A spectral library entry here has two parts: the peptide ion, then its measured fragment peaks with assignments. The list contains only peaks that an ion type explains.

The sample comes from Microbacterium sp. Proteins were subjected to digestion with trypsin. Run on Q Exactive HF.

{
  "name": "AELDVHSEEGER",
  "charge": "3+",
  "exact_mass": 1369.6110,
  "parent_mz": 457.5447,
  "mz": [102.055, 110.072, 173.092, 175.121, 201.087, 201.123, 209.139, 229.117, 237.135, 352.158, 361.181, 413.179, 422.183, 471.715, 490.228, 585.773, 619.266, 706.299, 843.364],
  "height": [515, 758, 1000, 304, 463, 66, 143, 160, 285, 46, 70, 58, 242, 54, 74, 168, 118, 788, 291],
  "assignment": ["imm. E", "imm. H", "a2", "y1", "b2", "int LD-28", "int VH-28", "int LD", "int VH", "int DVH", "y3", "y7-18^2", "y7^2", "y8^2", "y4", "y10^2", "y5", "y6", "y7"]
}
Confidence: 99%

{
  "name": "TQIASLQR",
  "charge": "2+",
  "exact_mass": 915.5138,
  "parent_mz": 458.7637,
  "mz": [74.061, 84.045, 86.097, 101.071, 157.133, 158.092, 175.119, 185.129, 201.125, 202.119, 212.103, 213.087, 214.155, 230.113, 242.149, 254.148, 272.158, 286.151, 303.178, 325.189, 343.198, 399.235, 416.262, 503.292, 574.330, 669.408, 687.415, 798.447],
  "height": [375, 91, 118, 37, 14, 24, 178, 17, 15, 89, 88, 40, 16, 1000, 41, 16, 13, 56, 62, 21, 70, 58, 65, 284, 762, 14, 893, 49],
  "assignment": ["a1", "imm. Q-17", "imm. L/I", "imm. Q", "int IA-28", "y1-17", "y1", "int IA", "int SL", "a2", "b2-18", "b2-17", "int QI-28", "b2", "int QI", "int IAS-18", "int IAS", "y2-17", "y2", "b3-18", "b3", "y3-17", "y3", "y4", "y5", "y6-18", "y6", "y7-17"]
}
Confidence: 99%